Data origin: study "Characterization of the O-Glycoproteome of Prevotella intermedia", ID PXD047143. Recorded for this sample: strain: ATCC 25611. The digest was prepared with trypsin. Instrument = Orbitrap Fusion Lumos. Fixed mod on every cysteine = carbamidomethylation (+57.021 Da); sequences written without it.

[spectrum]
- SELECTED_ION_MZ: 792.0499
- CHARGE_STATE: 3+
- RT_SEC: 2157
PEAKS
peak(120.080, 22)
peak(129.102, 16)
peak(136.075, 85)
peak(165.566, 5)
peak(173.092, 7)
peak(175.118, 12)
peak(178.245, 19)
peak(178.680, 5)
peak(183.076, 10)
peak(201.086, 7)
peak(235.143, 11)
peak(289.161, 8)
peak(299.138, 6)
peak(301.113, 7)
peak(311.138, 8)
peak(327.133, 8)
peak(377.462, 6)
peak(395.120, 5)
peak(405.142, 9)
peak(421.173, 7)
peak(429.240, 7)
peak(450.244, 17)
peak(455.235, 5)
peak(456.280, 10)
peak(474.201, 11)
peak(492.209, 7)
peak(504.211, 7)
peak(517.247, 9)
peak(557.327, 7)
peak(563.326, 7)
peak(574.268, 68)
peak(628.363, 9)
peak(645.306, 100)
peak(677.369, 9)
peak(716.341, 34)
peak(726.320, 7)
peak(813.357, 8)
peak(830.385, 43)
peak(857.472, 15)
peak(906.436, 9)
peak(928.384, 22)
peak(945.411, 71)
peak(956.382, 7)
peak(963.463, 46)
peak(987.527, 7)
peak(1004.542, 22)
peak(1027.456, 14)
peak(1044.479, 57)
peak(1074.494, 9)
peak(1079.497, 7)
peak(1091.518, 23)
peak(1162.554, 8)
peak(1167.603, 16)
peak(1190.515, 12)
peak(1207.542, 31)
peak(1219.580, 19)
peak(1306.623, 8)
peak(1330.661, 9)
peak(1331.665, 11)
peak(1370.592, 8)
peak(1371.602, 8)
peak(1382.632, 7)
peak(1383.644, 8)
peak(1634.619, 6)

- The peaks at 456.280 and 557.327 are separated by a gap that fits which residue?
  The gap comes to 101.047. The residue that fits is threonine (T), residue mass 101.048.

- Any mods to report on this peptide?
  Modifications to report: none.

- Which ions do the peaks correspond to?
  y1+ +R = 175.118 | y2+ +N = 289.161 | y4+ +NN = 517.247 | y5+ +G = 574.268 | y6+ +A = 645.306 | y7+ +A = 716.341 | y8+ +N = 830.385 | y9+ +D = 945.411 | y10+ +V = 1044.479 | y11+ +Y = 1207.542 | b4+ = 456.280 | b5+ +T = 557.327 | b6+ +A = 628.363 | b8+ +TQ = 857.472 | b8++ = 429.240 | b9+ +F = 1004.542 | b10+ +Y = 1167.603 | b11+ +Y = 1330.661 | y8-NH3+ = 813.357 | y9-NH3+ = 928.384 | y10-NH3+ = 1027.456 | y11-NH3+ = 1190.515 | b20-H2O++ = 1091.518 | TA internal = 173.092 | YY-CO internal = 299.138 | DNA internal = 301.113 | FY internal = 311.138 | YY internal = 327.133 | FYY internal = 474.201 | YVDN internal = 492.209 | Imm-F = 120.080 | Imm-Y = 136.075 | b11+ 13C = 1331.665

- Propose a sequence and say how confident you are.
  IDKVTATQFYYVDNAAGNNNR [near certain, 99%]

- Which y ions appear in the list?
  y1, y2, y4, y5, y6, y7, y8, y9, y10 and y11.